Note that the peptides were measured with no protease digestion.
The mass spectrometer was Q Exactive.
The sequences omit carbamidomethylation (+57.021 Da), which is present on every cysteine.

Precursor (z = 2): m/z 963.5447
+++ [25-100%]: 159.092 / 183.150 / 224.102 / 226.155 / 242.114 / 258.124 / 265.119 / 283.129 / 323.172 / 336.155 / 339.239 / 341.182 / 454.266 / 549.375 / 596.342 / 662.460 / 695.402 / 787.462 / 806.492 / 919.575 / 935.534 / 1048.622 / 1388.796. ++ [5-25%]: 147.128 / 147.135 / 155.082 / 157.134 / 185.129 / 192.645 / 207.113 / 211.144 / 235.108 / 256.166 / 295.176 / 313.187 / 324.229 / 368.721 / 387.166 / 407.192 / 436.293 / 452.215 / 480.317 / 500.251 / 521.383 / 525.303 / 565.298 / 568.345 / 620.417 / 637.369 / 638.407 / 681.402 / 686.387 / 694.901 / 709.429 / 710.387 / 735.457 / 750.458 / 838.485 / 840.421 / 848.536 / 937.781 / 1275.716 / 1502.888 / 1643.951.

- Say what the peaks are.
    283.129 y2 +YT
  211.144 b2 +LP
  339.239 b3 +K
  436.293 b4 +P
  549.375 b5 +I
  662.460 b6 +I
  848.536 b7 +W
  919.575 b8 +A
  1048.622 b9 +E
  1388.796 b13
  694.901 b13^2
  1643.951 b16 +IAA
  265.119 y2-H2O
  336.155 y3-H2O
  407.192 y4-H2O
  686.387 b13-NH3^2
  183.150 a2
  521.383 a5
  155.082 internal PG
  157.134 internal IA-CO
  185.129 internal IA
  207.113 internal AY-CO
  224.102 internal PGS-H2O
  226.155 internal PK
  235.108 internal AY
  242.114 internal PGS
  256.166 internal IAA
  258.124 internal WA
  324.229 internal PII
  341.182 internal PGSV
  387.166 internal WAE
  454.266 internal PGSVI
  500.251 internal IWAE
  525.303 internal PGSVIA
  710.387 internal PIIWAE
  735.457 internal PKPIIW
  159.092 immonium W

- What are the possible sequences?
    LPKPIIWAEPGSVIAAYT, 99%

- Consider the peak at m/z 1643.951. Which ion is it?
  Ion b16 is the peak at m/z 1643.951: the first 16 residues (LPKPIIWAEPGSVIAA), charge 1+.

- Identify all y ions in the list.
  y2.

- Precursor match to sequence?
  We calculate m/z 963.5404, so the error is +4.5 ppm.